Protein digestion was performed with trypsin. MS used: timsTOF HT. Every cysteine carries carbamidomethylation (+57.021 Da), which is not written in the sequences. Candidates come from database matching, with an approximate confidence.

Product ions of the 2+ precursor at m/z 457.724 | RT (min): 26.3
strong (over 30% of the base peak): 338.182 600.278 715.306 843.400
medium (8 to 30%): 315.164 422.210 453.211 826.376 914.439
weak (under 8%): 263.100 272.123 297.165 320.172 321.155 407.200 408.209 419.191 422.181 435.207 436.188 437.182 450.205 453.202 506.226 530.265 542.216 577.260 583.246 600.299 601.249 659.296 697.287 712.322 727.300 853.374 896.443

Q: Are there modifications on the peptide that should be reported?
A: No, nothing to report.

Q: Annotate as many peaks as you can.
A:
mz,ion
338.182,y2
453.211,y3
600.278,y4
715.306,y5
843.400,y6
422.210,y6^2
315.164,b3
577.260,b5
320.172,y2-H2O
321.155,y2-NH3
436.188,y3-NH3
583.246,y4-NH3
697.287,y5-H2O
826.376,y6-NH3
914.439,precursor
506.226,int KDFD

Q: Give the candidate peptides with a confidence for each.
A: AKDFDYR
Reliability: 99%